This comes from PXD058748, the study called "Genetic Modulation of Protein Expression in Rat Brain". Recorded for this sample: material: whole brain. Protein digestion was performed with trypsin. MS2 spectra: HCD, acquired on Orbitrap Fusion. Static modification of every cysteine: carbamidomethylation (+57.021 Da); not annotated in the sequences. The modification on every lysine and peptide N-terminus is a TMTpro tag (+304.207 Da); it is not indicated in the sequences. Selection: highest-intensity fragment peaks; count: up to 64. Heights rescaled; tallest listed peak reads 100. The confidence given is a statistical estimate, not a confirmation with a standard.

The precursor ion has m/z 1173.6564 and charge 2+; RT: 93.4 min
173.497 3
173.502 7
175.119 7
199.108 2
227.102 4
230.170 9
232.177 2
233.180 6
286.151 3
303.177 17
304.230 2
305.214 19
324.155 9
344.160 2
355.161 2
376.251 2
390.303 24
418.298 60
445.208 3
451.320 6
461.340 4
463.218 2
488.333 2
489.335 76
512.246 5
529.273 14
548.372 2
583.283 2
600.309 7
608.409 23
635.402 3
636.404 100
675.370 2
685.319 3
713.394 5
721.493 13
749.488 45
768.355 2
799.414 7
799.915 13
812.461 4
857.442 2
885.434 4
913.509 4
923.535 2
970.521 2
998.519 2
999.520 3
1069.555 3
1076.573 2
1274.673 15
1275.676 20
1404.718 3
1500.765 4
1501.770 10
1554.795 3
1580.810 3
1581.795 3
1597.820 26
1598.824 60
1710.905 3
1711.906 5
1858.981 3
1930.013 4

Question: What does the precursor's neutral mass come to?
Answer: The m/z less the proton mass (1.00728), all multiplied by 2, is 2345.298 Da.

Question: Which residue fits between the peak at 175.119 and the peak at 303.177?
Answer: The step is 128.058; glutamine (Q) has residue mass 128.059 and matches it.

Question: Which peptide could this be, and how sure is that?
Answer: {"LAFLPPEPTYTVLAPEQR": 0.99}

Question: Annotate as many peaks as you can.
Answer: 175.119 -> y1 | 199.108 -> internal-PT | 227.102 -> internal-PE | 286.151 -> y2-NH3 | 303.177 -> y2 | 305.214 -> tag ion | 324.155 -> internal-PPE | 355.161 -> internal-PEQ | 390.303 -> a1 | 418.298 -> b1 | 461.340 -> a2 | 463.218 -> internal-PTYT | 489.335 -> b2 | 512.246 -> y4-NH3 | 529.273 -> y4 | 583.283 -> y5-NH3 | 600.309 -> y5 | 608.409 -> a3 | 636.404 -> b3 | 675.370 -> internal-PTYTVL | 685.319 -> internal-PPEPTY | 713.394 -> y6 | 721.493 -> a4 | 749.488 -> b4 | 799.414 -> y14++ | 799.915 -> y14++ M+1 | 812.461 -> y7 | 913.509 -> y8 | 1076.573 -> y9 | 1274.673 -> y11 | 1275.676 -> y11 M+1 | 1500.765 -> y13 | 1597.820 -> y14 | 1710.905 -> y15 | 1711.906 -> y15 M+1

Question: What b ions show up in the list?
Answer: b1, b2, b3 and b4.

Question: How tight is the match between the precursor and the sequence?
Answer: m/z (calc) = 1173.6551; error = +1.1 ppm.